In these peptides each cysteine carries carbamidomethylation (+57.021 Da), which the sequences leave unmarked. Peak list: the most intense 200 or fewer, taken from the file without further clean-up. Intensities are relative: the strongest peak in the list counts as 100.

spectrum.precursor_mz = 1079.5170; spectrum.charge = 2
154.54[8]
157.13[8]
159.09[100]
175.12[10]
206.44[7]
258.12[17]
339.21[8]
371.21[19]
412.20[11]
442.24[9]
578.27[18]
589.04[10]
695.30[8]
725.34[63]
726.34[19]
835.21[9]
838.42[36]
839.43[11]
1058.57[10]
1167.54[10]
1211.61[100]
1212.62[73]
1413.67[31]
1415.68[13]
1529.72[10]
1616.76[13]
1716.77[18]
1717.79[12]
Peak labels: 157.13 is a2 | 159.09 is imm W | 175.12 is y1 | 258.12 is AW internal | 371.21 is b3 | 442.24 is b4 | 578.27 is y6 | 725.34 is y7 | 726.34 is y7 isotope | 838.42 is y8 | 839.43 is y8 isotope | 1211.61 is y11 | 1212.62 is y11 isotope | 1413.67 is y13 | 1415.68 is b13-H2O | 1716.77 is y16 | 1717.79 is y16 isotope
Call: IAWATSDSDPYIIFSGGMAR
Conf.: strong
Lower-ranked matches: none close
Modifications: none
Bond coverage: 8 of 19
Source protein: Lethal giant larvae homologue 2 domain-containing protein (TRIADDRAFT_31093, B3S8G3)
Location: 250-269
Measured neutral mass: 2157.019 Da
Residues whose order the peaks leave open: I1-W3, T5-D7, S8-D9, P10-I12, S15-A19

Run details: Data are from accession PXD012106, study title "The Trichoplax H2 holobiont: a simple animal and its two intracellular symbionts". Organism: Trichoplax sp. H2. FASP digestion of pooled Trichoplax (10 or 30 animals), 0.8-3 ug peptide, nanoLC 75 cm C18 column with 460 min gradient, Q Exactive Plus. Conditions of this sample: material: whole animals. The peptides come from proteins digested with trypsin. The technique used to fragment the peptides was HCD.